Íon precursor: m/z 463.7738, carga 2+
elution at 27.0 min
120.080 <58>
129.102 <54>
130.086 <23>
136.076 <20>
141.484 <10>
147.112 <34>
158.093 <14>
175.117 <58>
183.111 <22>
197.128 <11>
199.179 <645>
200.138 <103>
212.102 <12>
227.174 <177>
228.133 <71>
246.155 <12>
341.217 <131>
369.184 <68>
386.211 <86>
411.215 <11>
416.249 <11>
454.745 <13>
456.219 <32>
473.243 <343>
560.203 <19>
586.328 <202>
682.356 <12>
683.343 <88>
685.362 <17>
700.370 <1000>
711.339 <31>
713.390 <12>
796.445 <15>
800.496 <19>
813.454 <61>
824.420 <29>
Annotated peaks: 175.117 y1; 386.211 y3; 473.243 y4; 586.328 y5; 700.370 y6; 813.454 y7; 227.174 b2; 341.217 b3; 158.093 y1-NH3; 369.184 y3-NH3; 456.219 y4-NH3; 682.356 y6-H2O; 683.343 y6-NH3; 199.179 a2; 200.138 internal IN-CO; 212.102 internal PN; 228.133 internal IN
Ranking:
1) LINISPNR (prob. 99%)
Modifications: none
Chemical formula: C40H71N13O12
Theoretical neutral mass: 925.5345 Da
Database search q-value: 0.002
From protein: Probable ATP-dependent RNA helicase spindle-E (ythc-2, Q20644)
Location: 995-1002
Taxon: Caenorhabditis elegans
Residues whose order the peaks leave open: P6-N7

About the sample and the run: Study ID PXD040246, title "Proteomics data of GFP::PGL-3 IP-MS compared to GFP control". The sample analysed here came from Caenorhabditis elegans. The sample: material: embryos; treatment: heat stress (26 °C); extract: GFP-Trap immunoprecipitation. The peptides result from digestion with trypsin. Instrument = Orbitrap Exploris 480; fragmentation = HCD.